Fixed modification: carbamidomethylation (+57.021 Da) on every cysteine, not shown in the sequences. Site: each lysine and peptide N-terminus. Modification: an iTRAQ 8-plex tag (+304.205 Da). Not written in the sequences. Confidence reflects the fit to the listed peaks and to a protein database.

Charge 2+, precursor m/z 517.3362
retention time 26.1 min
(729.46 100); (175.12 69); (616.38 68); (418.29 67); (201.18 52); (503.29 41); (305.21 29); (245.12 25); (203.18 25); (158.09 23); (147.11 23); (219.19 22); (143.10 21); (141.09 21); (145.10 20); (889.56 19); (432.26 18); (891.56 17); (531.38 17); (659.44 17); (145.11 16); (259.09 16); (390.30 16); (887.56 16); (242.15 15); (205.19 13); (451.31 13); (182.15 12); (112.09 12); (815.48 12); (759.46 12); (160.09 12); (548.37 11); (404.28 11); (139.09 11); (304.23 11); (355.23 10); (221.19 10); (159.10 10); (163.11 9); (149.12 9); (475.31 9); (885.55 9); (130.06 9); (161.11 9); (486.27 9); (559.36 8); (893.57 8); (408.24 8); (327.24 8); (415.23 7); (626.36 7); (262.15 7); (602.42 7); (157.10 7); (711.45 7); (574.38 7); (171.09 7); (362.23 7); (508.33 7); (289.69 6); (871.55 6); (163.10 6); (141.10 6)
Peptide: IIAGLSR
ID confidence: about even
Also possible: LLAGLSR (about even)
The I/L forms fit the peaks equally well.
Peaks accounted for (top candidate):
mz,ion
112.09,Imm-R-NH3
158.09,y1-NH3+
175.12,y1+
242.15,int(IAG)
245.12,y2-NH3+
262.15,y2+
355.23,int(IAGL)
390.30,a1+
415.23,y4-NH3+
418.29,b1+
432.26,y4+
486.27,y5-NH3+
503.29,y5+
508.33,precursor-H2O++
531.38,b2+
602.42,b3+
616.38,y6+
659.44,b4+

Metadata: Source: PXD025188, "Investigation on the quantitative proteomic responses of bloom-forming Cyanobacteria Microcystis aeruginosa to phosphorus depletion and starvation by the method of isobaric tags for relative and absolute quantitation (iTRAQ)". Source species: Microcystis aeruginosa. The sample: strain: FACHB-905; material: cells; medium: BG-11 with varied phosphorus; time: 7 days; mixed conditions: phosphorus 5.4 mg/L (2 replicates), 0.054 mg/L (3 replicates), 0 mg/L (3 replicates); fraction: SCX fraction 5. The peptides result from digestion with trypsin. The fragmentation method was HCD, and the measurements were made on Q Exactive HF.